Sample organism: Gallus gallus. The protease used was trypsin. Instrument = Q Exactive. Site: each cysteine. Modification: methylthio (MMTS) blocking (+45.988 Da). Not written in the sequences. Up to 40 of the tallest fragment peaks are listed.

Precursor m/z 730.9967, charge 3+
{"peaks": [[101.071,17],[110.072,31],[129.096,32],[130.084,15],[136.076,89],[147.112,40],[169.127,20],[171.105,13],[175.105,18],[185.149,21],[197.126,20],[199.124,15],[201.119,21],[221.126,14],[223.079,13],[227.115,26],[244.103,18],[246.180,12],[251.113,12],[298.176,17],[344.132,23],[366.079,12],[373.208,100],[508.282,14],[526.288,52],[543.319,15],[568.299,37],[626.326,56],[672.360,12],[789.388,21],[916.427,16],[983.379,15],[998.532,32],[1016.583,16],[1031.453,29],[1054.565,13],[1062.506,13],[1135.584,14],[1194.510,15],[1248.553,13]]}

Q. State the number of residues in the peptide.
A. It has 19 residues.

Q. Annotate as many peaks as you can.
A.
  101.071 imm(Q)
  130.084 y(1)-NH3+
  136.076 imm(Y)
  147.112 y(1)+
  197.126 b(2)+
  298.176 b(3)+
  373.208 y(3)+
  508.282 b(5)-H2O+
  526.288 b(5)+
  543.319 y(5)+
  672.360 y(6)+
  916.427 y(8)+
  1031.453 y(9)+
  1194.510 y(10)+

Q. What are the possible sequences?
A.
- PVTVEPMDQYDDEEGLPEK (confidence 99%)